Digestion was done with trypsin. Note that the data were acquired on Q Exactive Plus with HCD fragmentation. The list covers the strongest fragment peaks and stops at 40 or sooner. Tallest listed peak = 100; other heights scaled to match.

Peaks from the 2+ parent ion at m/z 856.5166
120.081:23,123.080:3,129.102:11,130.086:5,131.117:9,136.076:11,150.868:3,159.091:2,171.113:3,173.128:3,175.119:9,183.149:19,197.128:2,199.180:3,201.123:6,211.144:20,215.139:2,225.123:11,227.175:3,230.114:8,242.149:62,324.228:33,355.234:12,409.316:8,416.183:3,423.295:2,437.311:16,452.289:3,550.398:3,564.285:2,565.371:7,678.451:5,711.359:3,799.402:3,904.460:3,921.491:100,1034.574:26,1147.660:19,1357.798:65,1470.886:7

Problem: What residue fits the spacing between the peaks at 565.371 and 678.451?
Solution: For a gap of 113.080, the match is leucine or isoleucine (L/I), with residue mass 113.084.

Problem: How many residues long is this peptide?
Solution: Residue count: 15.

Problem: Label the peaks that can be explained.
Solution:
  120.081 Imm-F
  171.113 internal-LG
  175.119 y1
  183.149 internal-LP-28
  199.180 internal-IL-28
  211.144 internal-LP
  225.123 b2-17
  227.175 internal-IL
  242.149 b2
  324.228 internal-LPI
  355.234 b3
  437.311 internal-LPIL
  452.289 b4
  565.371 b5
  678.451 b6
  711.359 y6
  904.460 y8-17
  921.491 y8
  1034.574 y9
  1147.660 y10
  1357.798 y12
  1470.886 y13

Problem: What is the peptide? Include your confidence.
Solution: LQLPILLPLGGQFFR (prob. 0.99)

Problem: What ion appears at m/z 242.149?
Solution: m/z 242.149 = b2; the first 2 residues (LQ), charge 1+.